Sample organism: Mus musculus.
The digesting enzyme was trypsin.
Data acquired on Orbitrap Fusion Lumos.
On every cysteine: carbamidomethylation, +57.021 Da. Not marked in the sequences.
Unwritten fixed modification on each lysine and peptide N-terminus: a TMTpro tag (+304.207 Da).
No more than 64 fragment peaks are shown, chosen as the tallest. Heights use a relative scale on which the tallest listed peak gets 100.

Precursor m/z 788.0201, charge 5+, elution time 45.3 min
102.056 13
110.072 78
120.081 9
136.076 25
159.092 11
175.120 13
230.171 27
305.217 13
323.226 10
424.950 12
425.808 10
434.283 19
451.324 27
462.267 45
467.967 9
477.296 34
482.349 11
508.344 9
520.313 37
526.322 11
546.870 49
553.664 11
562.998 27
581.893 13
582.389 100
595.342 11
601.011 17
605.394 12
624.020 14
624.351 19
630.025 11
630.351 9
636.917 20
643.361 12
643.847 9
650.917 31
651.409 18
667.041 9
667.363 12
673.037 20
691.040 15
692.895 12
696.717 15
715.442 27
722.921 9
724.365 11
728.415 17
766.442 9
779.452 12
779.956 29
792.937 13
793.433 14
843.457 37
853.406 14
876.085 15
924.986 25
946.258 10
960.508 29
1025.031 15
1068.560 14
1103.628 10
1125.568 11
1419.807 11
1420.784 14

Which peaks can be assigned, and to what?
582.389 = b5^2, 110.072 = immonium H, 546.870 = b4^2, 462.267 = y4, 520.313 = b8^3, 843.457 = y12^2, 477.296 = b7^3, 650.917 = b6^2, 779.956 = b8^2, 960.508 = y14^2, 562.998 = b9^3, 715.442 = b7^2, 924.986 = y13^2, 136.076 = immonium Y, 673.037 = b12^3, 434.283 = b6^3, 728.415 = y10^2, 601.011 = b10^3, 696.717 = b13^3, 1025.031 = y15^2, 853.406 = y7, 1068.560 = y16^2, 793.433 = y11^2+i, 305.217 = tag ion, 792.937 = y11^2, 175.120 = y1, 102.056 = immonium E, 643.361 = y8^2, 692.895 = y9^2, 1125.568 = y17^2, 482.349 = b3^2, 630.025 = b11^3, 724.365 = y6, 425.808 = b2^2, 120.081 = immonium F

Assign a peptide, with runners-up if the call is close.
KLLEAHEEQNSEAYTEAVKEFDSISR
Confidence: very likely, 90%

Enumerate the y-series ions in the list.
y1, y4, y6, y7, y8, y9, y10, y11, y12, y13, y14, y15, y16 and y17.